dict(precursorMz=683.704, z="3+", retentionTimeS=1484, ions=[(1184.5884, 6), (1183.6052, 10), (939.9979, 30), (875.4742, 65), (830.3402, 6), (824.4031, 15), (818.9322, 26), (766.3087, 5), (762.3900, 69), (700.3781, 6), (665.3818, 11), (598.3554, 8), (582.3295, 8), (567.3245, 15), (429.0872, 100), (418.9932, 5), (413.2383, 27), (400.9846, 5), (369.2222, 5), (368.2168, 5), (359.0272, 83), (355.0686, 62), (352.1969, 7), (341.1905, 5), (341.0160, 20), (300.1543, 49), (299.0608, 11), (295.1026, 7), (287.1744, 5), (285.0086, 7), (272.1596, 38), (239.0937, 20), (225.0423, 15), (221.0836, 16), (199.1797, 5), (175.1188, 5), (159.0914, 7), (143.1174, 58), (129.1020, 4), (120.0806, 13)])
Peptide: [Carbamidomethyl]-IELLPSRPYVPC[Carbamidomethyl]PTPPR
Match confidence: 75%
Not ruled out: IE[Carbamidomethyl]LLPSRPYVPC[Carbamidomethyl]PTPPR - 10%; something unlisted - 15%
Neutral mass: 2048.090 Da
Peak annotations for the leading candidate:
143.12: a1
175.12: y1
272.16: a2
300.15: b2
341.19: int(PSR)
352.20: y3-NH3
369.22: y3
413.24: b3
567.32: y5
700.38: int(PSRPYV)
762.39: y13 2+
818.93: y14 2+
824.40: y7
875.47: y15 2+
940.00: y16 2+
1183.61: y10

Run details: organism=Mus musculus. The sample: strain: RAW264.7; material: macrophage cells; extract: co-immunoprecipitate, in-gel tryptic digest. Digestion enzyme: trypsin. Spectra from Q Exactive HF, fragmentation method HCD.